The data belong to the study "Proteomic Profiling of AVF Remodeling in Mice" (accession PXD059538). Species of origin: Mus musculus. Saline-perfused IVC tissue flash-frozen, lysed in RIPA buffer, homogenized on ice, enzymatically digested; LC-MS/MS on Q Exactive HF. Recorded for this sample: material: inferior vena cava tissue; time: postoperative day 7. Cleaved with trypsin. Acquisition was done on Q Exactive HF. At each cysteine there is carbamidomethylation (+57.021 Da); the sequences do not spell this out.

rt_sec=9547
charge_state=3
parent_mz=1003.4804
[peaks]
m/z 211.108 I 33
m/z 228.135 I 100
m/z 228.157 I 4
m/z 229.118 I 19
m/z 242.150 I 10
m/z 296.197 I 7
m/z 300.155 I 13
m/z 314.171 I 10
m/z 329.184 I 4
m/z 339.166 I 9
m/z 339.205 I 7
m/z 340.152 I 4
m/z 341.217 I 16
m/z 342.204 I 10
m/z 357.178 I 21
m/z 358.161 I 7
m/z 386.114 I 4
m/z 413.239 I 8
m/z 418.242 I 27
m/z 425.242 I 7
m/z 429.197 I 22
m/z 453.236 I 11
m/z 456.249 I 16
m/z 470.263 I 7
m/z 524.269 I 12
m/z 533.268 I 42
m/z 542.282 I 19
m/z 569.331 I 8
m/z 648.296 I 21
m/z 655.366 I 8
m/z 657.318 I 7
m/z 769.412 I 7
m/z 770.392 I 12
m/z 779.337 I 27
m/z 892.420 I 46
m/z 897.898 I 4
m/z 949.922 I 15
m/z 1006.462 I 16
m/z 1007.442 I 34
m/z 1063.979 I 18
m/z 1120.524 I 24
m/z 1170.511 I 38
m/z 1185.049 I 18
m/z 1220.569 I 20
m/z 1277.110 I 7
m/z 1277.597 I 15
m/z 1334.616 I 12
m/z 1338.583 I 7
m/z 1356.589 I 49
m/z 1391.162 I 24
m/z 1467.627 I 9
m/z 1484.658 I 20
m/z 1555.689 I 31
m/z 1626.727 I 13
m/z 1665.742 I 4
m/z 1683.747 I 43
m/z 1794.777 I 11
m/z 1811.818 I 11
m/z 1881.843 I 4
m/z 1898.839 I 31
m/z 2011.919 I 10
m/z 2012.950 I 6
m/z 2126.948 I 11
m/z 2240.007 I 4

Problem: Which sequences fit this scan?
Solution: VQLDLAEIDLSQGAAQWYDLMDDRDK
Probability: 99%
Close rivals: nothing close

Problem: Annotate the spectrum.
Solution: b2-NH3 (211.108) | b2 (228.135) | LD internal (229.118) | QL internal (242.150) | DLA internal (300.155) | LAE internal (314.171) | LSQ internal (329.184) | EID-H2O internal (340.152) | b3 (341.217) | LDL internal (342.204) | QLD internal (357.178) | EID internal (358.161) | LDLA internal (413.239) | y3 (418.242) | DLAE internal (429.197) | b4 (456.249) | QLDL internal (470.263) | y4 (533.268) | b5 (569.331) | y5 (648.296) | b7 (769.412) | y6 (779.337) | y7 (892.420) | y15-NH3^2 (897.898) | y16^2 (949.922) | y17^2 (1006.462) | y8 (1007.442) | y18^2 (1063.979) | y19^2 (1120.524) | y9 (1170.511) | y20^2 (1185.049) | y21^2 (1220.569) | y22^2 (1277.110) | y23^2 (1334.616) | y10-H2O (1338.583) | y10 (1356.589) | y24^2 (1391.162) | y11-NH3 (1467.627) | y11 (1484.658) | y12 (1555.689) | y13 (1626.727) | y14-H2O (1665.742) | y14 (1683.747) | y15-NH3 (1794.777) | y15 (1811.818) | y16 (1898.839) | y17 (2011.919) | y18 (2126.948)

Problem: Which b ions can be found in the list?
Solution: b2, b3, b4, b5 and b7.

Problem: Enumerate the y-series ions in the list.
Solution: y3, y4, y5, y6, y7, y8, y9, y10, y11, y12, y13, y14, y15, y16, y17, y18, y19, y20, y21, y22, y23 and y24.

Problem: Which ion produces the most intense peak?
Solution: Assignment for m/z 228.135: b2, i.e. the first 2 residues (VQ), charge 1+.

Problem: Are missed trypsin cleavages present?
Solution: After R24; 1 in total.